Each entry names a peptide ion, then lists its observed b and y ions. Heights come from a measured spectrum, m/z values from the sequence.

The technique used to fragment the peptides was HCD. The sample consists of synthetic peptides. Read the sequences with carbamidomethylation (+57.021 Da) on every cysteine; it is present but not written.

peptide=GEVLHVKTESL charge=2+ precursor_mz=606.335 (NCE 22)
187.071	14	b2+
219.134	47	y2+
286.140	50	b3+
399.224	23	b4+
407.227	30	y7++
449.224	11	y4+
463.769	60	y8++
497.272	51	b9++
513.303	69	y9++
536.283	34	b5+
540.788	100	b10++
577.319	54	y5+
635.351	52	b6+
676.388	47	y6+
763.446	20	b7+
813.446	94	y7+
926.531	28	y8+
993.536	39	b9+

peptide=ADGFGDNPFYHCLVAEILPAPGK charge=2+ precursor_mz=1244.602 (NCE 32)
147.113	6	y1+
204.134	11	y2+
301.187	100	y3+
372.224	6	y4+
469.277	54	y5+
582.361	12	y6+
677.253	4	b7+
695.445	3	y7+
797.343	4	b14++
895.525	5	y9+
897.383	4	b16++
906.479	4	y16++
963.501	4	y17++
994.593	3	y10+
1151.570	3	y21++
1221.496	5	b11+
1404.767	8	y13+
1664.716	4	b15+
1793.759	4	b16+
1811.951	4	y16+
1906.843	4	b17+

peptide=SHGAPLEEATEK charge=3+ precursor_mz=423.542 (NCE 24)
147.113	21	y1+
225.608	59	b5++
276.155	24	y2+
282.150	7	b6++
346.672	15	b7++
353.157	63	b4+
377.203	27	y3+
411.193	5	b8++
448.240	54	y4+
450.210	84	b5+
563.294	77	b6+
577.283	100	y5+
591.293	7	y11++
692.336	32	b7+
706.325	80	y6+